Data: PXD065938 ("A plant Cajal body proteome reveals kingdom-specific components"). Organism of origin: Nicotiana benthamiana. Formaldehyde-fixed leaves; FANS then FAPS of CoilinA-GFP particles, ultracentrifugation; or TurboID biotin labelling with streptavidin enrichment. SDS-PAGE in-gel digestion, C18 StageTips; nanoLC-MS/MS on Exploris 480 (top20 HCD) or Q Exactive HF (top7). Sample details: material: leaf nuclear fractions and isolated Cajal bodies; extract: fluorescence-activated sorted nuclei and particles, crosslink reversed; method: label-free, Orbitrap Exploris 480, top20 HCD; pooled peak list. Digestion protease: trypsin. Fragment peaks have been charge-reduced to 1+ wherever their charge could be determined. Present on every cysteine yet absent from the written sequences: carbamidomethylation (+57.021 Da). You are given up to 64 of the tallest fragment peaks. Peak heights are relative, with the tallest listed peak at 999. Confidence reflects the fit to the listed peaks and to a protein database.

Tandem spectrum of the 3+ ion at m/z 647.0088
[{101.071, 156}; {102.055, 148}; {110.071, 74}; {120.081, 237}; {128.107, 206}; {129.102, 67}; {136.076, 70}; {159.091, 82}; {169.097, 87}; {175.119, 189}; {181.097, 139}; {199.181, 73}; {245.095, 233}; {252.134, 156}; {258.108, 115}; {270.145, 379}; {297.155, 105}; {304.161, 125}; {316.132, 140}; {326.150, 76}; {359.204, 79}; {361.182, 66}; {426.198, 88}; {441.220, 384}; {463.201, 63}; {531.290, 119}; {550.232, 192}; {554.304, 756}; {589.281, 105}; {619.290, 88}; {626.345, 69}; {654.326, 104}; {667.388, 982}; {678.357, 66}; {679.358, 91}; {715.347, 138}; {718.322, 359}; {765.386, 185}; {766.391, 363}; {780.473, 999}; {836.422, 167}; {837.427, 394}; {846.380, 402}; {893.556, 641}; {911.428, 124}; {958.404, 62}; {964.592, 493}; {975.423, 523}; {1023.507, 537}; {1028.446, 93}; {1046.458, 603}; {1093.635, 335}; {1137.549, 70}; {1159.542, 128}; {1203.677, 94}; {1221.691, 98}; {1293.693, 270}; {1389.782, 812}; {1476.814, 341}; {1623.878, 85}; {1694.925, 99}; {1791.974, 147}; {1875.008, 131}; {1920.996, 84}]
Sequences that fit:
1) M[Oxidation]PAFSPAQEALLLIHER	firm, 99%
Modifications: oxidation on M1 | Monoisotopic mass: 1938.0033 Da | Bonds covered: 15 of 16 | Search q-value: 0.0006 | Measured neutral mass: 1938.005 Da
Peak assignments:
* 780.47 = y6
* 667.39 = y5
* 1389.78 = y12
* 554.30 = y4
* 893.56 = y7
* 1046.46 = b10
* 975.42 = b9
* 964.59 = y8
* 846.38 = b8
* 441.22 = y3
* 718.32 = b7
* 1476.81 = y13
* 1093.64 = y9
* 120.08 = Imm-F
* 245.10 = b2
* 550.23 = b5
* 175.12 = y1
* 101.07 = Imm-Q
* 252.13 = b3-CH4SO
* 102.06 = Imm-E
* 1791.97 = y16
* 316.13 = b3
* 181.10 = b2-CH4SO
* 1159.54 = b11
* 304.16 = y2
* 911.43 = b9-CH4SO
* 258.11 = QE internal
* 297.16 = PAQ internal
* 654.33 = b7-CH4SO
* 1694.93 = y15
* 1221.69 = y10
* 1203.68 = y10-H2O
* 1028.45 = b10-H2O
* 426.20 = PAQE internal
* 169.10 = PA internal
* 1623.88 = y14
* 110.07 = Imm-H
* 463.20 = b4
* 958.40 = b9-NH3